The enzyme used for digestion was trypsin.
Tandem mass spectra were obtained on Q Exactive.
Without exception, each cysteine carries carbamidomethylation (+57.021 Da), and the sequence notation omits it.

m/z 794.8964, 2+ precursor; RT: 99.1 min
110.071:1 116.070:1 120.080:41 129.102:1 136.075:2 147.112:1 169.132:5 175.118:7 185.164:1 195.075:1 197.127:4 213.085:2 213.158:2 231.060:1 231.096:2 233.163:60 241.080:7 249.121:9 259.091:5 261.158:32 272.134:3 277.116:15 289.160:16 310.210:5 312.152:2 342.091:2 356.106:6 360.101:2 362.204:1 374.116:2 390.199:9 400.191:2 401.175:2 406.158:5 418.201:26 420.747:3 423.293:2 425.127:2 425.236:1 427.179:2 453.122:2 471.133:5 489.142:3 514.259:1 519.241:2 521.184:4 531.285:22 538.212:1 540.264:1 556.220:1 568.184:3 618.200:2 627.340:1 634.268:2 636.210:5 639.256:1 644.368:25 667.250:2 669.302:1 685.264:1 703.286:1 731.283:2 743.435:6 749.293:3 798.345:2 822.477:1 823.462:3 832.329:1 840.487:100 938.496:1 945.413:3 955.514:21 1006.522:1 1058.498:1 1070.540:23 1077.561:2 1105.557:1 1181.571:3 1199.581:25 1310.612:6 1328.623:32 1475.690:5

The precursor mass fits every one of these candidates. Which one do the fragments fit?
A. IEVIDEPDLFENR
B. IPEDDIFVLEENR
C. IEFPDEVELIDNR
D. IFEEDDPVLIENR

D
Count of matched b and y ions: 4 for A, 4 for B, 5 for C and 20 for D.

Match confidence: confident, 99%
Peaks accounted for:
175.12 y1+ +R
289.16 y2+ +N
418.20 y3+ +E
531.29 y4+ +I
644.37 y5+ +L
743.44 y6+ +V
840.49 y7+ +P
420.75 y7++
955.51 y8+ +D
1070.54 y9+ +D
1199.58 y10+ +E
1328.62 y11+ +E
1475.69 y12+ +F
261.16 b2+ +IF
390.20 b3+ +E
519.24 b4+ +E
634.27 b5+ +D
749.29 b6+ +D
945.41 b8+ +PV
1058.50 b9+ +L
272.13 y2-NH3+
400.19 y3-H2O+
401.18 y3-NH3+
514.26 y4-NH3+
627.34 y5-NH3+
822.48 y7-H2O+
823.46 y7-NH3+
938.50 y8-NH3+
1181.57 y10-H2O+
1310.61 y11-H2O+
731.28 b6-H2O+
233.16 a2+
362.20 a3+
169.13 int PV-CO
185.16 int VL-CO
197.13 int PV
213.09 int DP
213.16 int VL
231.06 int DD
231.10 int EE-CO
241.08 int EE-H2O
249.12 int FE-CO
259.09 int EE
277.12 int FE
310.21 int PVL
312.15 int DPV
342.09 int EDD-H2O
356.11 int EED-H2O
360.10 int EDD
374.12 int EED
406.16 int FEE
423.29 int PVLI
425.24 int DPVL
427.18 int DDPV
489.14 int EEDD
521.18 int FEED
120.08 imm F